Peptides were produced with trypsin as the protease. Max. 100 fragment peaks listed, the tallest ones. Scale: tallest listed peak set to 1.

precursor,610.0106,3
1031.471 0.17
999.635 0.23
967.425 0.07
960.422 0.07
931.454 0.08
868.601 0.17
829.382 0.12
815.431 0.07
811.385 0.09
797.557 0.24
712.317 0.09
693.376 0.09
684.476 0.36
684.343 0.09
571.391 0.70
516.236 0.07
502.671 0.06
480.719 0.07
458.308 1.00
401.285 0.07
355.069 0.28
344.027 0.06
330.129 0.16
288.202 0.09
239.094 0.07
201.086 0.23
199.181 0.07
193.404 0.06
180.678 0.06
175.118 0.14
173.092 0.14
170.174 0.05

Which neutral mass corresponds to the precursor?
Neutral mass: 1827.010 Da; formula: (m/z − 1.00728) × 3.

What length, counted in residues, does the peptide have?
A total of 17 residues.

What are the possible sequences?
AEEIADTVMALILGLLR - very strong

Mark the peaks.
y(1) 175.12, y(2) 288.20, y(3) 401.29, y(4) 458.31, y(5) 571.39, y(6) 684.48, y(7) 797.56, y(8) 868.60, y(9) 999.64, b(2) 201.09, b(3) 330.13, b(8) 829.38, b(9) 960.42, b(10) 1031.47, b(7)-H2O 712.32, b(8)-H2O 811.39, a(2) 173.09

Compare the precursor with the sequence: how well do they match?
The m/z calculates to 610.0131, so the error is -4.2 ppm.

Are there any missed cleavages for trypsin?
No missed sites.